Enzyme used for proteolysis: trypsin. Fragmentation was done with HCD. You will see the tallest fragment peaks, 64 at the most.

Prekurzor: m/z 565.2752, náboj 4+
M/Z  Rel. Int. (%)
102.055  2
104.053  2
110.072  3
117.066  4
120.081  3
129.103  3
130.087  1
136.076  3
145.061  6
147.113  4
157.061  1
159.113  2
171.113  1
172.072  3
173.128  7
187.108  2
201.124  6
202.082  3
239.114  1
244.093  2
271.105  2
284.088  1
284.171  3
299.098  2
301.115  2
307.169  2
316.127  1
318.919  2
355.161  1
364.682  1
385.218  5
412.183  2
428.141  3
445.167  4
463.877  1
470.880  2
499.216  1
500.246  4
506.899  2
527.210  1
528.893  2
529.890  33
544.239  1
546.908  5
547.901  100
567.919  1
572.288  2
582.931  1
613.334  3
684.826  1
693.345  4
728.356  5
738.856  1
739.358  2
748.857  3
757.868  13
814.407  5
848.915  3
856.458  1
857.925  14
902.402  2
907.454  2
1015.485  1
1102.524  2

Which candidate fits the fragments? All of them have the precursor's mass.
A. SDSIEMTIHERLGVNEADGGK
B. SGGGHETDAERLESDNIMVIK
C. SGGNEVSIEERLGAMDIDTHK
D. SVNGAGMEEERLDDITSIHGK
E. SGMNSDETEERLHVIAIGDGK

Answer: C

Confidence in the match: 0.99
Peak labels:
* 147.113 = y1
* 284.171 = y2
* 385.218 = y3
* 500.246 = y4
* 613.334 = y5
* 307.169 = y5(2+)
* 728.356 = y6
* 364.682 = y6(2+)
* 693.345 = y12(2+)
* 757.868 = y13(2+)
* 814.407 = y14(2+)
* 857.925 = y15(2+)
* 572.288 = y15(3+)
* 907.454 = y16(2+)
* 145.061 = b2
* 202.082 = b3
* 316.127 = b4
* 445.167 = b5
* 544.239 = b6
* 129.103 = y1-18
* 130.087 = y1-17
* 684.826 = y12-17(2+)
* 748.857 = y13-18(2+)
* 848.915 = y15-18(2+)
* 299.098 = b4-17
* 428.141 = b5-17
* 527.210 = b6-17
* 117.066 = a2
* 301.115 = int GNE
* 102.055 = Imm-E
* 104.053 = Imm-M
* 110.072 = Imm-H